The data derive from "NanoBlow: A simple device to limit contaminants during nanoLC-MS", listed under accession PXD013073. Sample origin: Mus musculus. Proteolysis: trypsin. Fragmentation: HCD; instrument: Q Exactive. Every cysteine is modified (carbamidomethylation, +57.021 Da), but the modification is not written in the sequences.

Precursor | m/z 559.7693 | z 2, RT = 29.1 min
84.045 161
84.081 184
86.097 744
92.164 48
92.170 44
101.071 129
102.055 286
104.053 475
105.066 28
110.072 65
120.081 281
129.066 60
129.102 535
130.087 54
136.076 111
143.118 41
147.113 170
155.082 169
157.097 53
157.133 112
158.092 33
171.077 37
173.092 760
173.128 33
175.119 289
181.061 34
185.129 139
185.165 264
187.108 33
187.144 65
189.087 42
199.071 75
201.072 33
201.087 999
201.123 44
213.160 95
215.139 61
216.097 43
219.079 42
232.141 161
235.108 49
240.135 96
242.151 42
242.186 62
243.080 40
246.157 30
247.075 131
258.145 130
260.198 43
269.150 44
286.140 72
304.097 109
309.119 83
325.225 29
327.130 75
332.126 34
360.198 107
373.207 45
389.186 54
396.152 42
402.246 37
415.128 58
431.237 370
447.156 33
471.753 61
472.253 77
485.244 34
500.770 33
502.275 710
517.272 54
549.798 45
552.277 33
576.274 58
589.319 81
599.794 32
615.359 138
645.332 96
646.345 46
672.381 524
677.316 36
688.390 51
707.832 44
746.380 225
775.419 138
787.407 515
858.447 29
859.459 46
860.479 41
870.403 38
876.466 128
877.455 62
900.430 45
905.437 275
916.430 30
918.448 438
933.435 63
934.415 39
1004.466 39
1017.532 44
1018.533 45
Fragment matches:
175.119  y1
232.141  y2
360.198  y3
431.237  y4
502.275  y5
615.359  y6
672.381  y7
787.407  y8
918.448  y9
201.087  b2
332.126  b3
447.156  b4
158.092  y1-NH3
485.244  y5-NH3
173.092  a2
157.133  internal LA-CO
185.129  internal LA
219.079  internal MN[Deamidated]-CO
242.151  internal GLA
247.075  internal MN[Deamidated]
286.140  internal N[Deamidated]GL
304.097  internal MN[Deamidated]G
84.045  E-H2O immonium
86.097  L/I immonium
101.071  Q immonium
102.055  E immonium
104.053  M immonium
Best match: AEMN[Deamidated]GLAAQGR, probability 0.99
Modified residues: deamidation on N4
Formula: C44H75N15O17S
Calculated monoisotopic mass: 1117.5186 Da
Precursor mass error: +4.9 ppm
Share of listed intensity explained: 57%
From protein: Fructose-bisphosphate aldolase C (Aldoc, P05063)
Protein positions: 332-342
Species: Mus musculus
Precursor neutral mass: 1117.524 Da
Residues whose order the peaks leave open: A1-E2